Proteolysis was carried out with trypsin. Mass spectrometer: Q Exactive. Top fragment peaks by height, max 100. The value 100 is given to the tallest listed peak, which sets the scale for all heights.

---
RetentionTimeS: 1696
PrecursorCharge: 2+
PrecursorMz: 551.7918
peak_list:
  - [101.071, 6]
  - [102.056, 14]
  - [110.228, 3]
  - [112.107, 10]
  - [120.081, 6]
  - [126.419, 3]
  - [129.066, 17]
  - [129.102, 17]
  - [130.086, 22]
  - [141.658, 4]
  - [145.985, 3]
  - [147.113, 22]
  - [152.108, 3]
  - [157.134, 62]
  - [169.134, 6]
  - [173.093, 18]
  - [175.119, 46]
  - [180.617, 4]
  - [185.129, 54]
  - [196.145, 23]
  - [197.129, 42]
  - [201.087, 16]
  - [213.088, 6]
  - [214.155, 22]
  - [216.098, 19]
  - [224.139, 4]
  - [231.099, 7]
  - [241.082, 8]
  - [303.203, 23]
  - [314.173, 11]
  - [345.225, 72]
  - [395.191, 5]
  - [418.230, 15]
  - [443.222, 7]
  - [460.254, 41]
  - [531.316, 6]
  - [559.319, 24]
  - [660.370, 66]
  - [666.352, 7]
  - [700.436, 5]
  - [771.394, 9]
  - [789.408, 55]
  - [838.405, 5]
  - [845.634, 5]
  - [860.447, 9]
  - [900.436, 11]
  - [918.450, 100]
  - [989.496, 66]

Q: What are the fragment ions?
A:
175.12  y1
345.23  y3
460.25  y4
559.32  y5
660.37  y6
789.41  y7
918.45  y8
989.50  y9
185.13  b2
314.17  b3
443.22  b4
771.39  y7-H2O
900.44  y8-H2O
157.13  a2
173.09  internal AE-CO
201.09  internal AE
213.09  internal ET-H2O
231.10  internal ET
102.06  imm E

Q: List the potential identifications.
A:
  IAEETVDAVR | 99%

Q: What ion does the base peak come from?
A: The ion observed at m/z 918.450 is y8. It represents the last 8 residues (EETVDAVR), charge 1+.

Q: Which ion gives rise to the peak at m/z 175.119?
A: m/z 175.119: y1, the last residue (R), charge 1+.

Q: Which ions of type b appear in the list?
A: b2, b3 and b4.